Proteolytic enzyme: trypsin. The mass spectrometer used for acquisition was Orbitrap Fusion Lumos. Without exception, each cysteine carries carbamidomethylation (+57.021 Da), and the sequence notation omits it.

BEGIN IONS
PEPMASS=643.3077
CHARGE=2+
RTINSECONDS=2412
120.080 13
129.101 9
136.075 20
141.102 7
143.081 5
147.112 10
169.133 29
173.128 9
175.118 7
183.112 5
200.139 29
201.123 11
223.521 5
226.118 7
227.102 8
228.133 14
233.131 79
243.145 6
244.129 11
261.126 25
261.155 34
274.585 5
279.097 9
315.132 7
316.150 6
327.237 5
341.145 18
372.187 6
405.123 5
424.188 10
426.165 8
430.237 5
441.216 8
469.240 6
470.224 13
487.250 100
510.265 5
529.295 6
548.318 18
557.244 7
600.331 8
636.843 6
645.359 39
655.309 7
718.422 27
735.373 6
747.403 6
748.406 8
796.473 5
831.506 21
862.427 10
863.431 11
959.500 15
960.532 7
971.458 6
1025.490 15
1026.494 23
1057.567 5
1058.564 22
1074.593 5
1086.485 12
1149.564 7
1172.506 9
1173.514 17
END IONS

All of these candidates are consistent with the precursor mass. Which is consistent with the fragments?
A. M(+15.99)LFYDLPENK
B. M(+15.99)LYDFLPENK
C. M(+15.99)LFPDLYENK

B
Matches among the b and y ions: 6 for A, 9 for B and 4 for C.

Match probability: 0.99
Peaks accounted for:
147.112,y1+
261.155,y2+
487.250,y4+
600.331,y5+
747.403,y6+
862.427,y7+
1025.490,y8+
261.126,b2+
424.188,b3+
129.101,y1-H2O+
243.145,y2-H2O+
244.129,y2-NH3+
372.187,y3-H2O+
469.240,y4-H2O+
470.224,y4-NH3+
735.373,b6-CH4SO+
233.131,a2+
227.102,PE internal
279.097,YD internal
341.145,PEN internal
426.165,YDF internal
120.080,immonium F
136.075,immonium Y
Likely co-fragmented peptide: ISDSDIVDYMK (2+), giving b2+ 201.123, b3+ 316.150, y3+ 441.216, y5+ 655.309, y10+ 1172.506